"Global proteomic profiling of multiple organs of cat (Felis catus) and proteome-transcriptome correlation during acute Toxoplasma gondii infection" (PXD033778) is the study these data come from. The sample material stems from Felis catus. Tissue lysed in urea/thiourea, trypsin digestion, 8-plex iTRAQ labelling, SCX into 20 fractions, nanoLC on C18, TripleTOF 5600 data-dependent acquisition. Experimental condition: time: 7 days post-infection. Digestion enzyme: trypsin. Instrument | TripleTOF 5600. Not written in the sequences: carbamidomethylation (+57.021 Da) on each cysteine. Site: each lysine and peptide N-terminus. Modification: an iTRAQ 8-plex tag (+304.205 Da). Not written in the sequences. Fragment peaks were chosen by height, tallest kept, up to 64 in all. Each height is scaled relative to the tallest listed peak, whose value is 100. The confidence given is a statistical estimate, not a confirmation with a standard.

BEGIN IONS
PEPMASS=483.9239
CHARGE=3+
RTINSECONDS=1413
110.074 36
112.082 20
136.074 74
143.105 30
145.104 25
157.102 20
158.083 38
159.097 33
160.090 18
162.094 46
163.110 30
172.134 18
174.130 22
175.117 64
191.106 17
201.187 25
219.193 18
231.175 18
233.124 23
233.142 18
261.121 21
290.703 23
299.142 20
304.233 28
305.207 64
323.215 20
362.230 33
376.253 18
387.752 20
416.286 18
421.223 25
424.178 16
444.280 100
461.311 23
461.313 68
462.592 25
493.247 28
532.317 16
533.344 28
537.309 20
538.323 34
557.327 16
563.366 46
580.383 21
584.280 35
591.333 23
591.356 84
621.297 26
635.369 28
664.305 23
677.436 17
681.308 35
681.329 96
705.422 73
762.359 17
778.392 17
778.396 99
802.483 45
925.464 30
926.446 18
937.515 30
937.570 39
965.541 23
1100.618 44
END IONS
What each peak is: y1 (175.117) | b1 (461.313) | b3 (705.422) | b4 (802.483) | b5 (965.541) | y4-CH4SO (584.280) | y5-CH4SO (681.329) | b2-NH3 (591.356) | a2 (580.383) | a3 (677.436) | imm. Y (136.074) | tag ion (305.207)
Putative peptide: RFPPYYM[Oxidation]R
Reliability: 95%
Modifications: oxidation on M7 | Calculated monoisotopic mass: 1448.7541 Da | Error: -2.9 ppm | Share of listed intensity explained: 31% | Backbone bonds with an ion: 5 of 7 | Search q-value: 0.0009 | Protein: Y-box binding protein 1 (YBX1, A0ABI8AGC3) | Species: Felis catus | Observed mass: 1448.750 Da